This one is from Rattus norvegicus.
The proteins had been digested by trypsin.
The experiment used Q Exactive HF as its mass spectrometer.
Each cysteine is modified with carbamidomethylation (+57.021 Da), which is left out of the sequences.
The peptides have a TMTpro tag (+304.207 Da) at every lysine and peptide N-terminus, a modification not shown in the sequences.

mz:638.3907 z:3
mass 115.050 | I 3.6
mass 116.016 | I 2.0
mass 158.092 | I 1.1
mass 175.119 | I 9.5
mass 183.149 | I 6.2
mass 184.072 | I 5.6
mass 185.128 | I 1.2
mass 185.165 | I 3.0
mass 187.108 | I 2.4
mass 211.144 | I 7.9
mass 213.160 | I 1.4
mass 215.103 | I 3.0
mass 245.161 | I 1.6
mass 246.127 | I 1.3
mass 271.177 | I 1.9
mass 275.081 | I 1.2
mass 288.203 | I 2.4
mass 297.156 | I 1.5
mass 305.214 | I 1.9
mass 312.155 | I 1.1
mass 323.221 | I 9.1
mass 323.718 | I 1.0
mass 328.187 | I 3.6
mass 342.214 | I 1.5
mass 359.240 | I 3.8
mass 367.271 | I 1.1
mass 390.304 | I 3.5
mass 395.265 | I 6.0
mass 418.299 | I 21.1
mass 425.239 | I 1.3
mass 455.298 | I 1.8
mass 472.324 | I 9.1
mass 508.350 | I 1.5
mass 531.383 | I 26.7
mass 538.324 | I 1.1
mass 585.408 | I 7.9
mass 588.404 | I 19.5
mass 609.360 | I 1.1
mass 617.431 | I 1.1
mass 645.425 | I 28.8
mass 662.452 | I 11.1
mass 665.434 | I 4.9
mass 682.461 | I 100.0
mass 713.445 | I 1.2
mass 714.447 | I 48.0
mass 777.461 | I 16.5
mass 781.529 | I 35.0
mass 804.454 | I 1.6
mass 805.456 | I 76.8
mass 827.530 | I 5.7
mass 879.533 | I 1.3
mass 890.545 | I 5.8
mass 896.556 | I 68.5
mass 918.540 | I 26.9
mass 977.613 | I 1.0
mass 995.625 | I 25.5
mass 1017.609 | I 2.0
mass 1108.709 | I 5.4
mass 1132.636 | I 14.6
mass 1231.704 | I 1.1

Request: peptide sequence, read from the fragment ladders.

From precursor m/z 638.3907 and charge 3+, the neutral mass comes to 1912.150 Da.

y series (read from the C-terminus; start 19.018, water plus a proton):
y1 175.119: +156.101 = R
y2 288.203: +113.084 = L/I
y3 359.240: +71.037 = A
y4 472.324: +113.084 = L/I
y5 585.408: +113.084 = L/I
y6 682.461: +97.053 = P
y7 781.529: +99.068 = V
y8 896.556: +115.027 = D
y9 995.625: +99.069 = V
y10 1108.709: +113.084 = L/I
Going from the last y ion to the whole peptide (MH+): 804.45 = residues left unassigned

b ions in order from the N-terminus, measured from a proton (1.007):
b1 418.299: +417.292 = L/I with the terminal +304.21
b2 531.383: +113.084 = L/I
b3 588.404: +57.021 = G
b4 645.425: +57.021 = G
b5 805.456: +160.031 = C(+57.02)
b6 918.540: +113.084 = L/I
b7 1017.609: +99.069 = V
b8 1132.636: +115.027 = D
b9 1231.704: +99.068 = V

The matching sequence is LLGGCLVDVPLLALR, which has a calculated mass of 1912.150 Da. The steps do not tell L from I, so the letters chosen there are not shown by the ladders.

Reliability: firm
Ion assignments:
175.119 y1
288.203 y2
359.240 y3
472.324 y4
585.408 y5
682.461 y6
781.529 y7
896.556 y8
995.625 y9
1108.709 y10
418.299 b1
531.383 b2
588.404 b3
645.425 b4
805.456 b5
918.540 b6
1017.609 b7
1132.636 b8
1231.704 b9
158.092 y1-NH3
271.177 y2-NH3
342.214 y3-NH3
455.298 y4-NH3
665.434 y6-NH3
879.533 y8-NH3
977.613 y9-H2O
390.304 a1
617.431 a4
777.461 a5
890.545 a6
115.050 internal GG
183.149 internal PL-CO
185.128 internal LA
185.165 internal LV-CO
187.108 internal VD-CO
211.144 internal PL
213.160 internal LV
215.103 internal VD
275.081 internal GGC
312.155 internal DVP
328.187 internal LVD
395.265 internal PLLA
425.239 internal DVPL
508.350 internal PLLAL
305.214 whole tag